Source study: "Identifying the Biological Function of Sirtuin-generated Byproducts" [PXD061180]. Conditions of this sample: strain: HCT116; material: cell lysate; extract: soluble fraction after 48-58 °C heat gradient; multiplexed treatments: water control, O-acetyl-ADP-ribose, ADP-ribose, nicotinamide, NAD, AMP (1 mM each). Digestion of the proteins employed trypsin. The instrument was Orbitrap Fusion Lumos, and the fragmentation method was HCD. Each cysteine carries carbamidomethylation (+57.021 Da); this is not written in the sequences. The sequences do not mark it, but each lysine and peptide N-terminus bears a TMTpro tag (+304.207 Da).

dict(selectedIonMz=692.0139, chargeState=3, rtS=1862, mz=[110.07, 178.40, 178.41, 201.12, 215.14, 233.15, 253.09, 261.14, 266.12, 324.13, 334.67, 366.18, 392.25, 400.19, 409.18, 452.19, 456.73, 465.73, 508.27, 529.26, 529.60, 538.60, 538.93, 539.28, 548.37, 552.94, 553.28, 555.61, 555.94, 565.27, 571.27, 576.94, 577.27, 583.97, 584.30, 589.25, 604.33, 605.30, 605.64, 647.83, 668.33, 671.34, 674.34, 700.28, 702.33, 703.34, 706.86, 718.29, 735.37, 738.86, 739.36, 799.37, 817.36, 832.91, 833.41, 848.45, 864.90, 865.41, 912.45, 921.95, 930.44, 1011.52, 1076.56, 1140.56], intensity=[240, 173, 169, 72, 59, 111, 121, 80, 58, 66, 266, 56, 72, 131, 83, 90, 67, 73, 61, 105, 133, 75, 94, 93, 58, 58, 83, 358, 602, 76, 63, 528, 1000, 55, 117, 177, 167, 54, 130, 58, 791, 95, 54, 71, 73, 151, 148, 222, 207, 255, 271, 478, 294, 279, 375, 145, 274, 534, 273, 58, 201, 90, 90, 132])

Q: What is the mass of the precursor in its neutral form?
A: 2073.020 Da, where the mass equals 3 times (m/z − 1.00728).

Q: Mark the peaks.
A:
233.15: y2 +LT
392.25: b1 +S
539.28: b2 +M[Oxidation]
668.33: b3 +E
799.37: b4 +M
912.45: b5 +L
1011.52: b6 +V
1140.56: b7 +E
703.34: b9++ +HQ
738.86: b10++ +A
864.90: b12++ +HD
215.14: y2-H2O
604.33: b3-CH4SO
735.37: b4-CH4SO
848.45: b5-CH4SO
1076.56: b7-CH4SO
324.13: internal-AHD
366.18: internal-VEH
452.19: internal-QAHD
110.07: immonium H
739.36: b10++ isotope
865.41: b12++ isotope

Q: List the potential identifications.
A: SM[Oxidation]EMLVEHQAHDILT (0.99)

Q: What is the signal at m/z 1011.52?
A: Assignment for m/z 1011.52: b6, i.e. the first 6 residues (SMEMLV), charge 1+.

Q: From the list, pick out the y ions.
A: y2.

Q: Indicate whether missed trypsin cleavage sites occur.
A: No site was missed.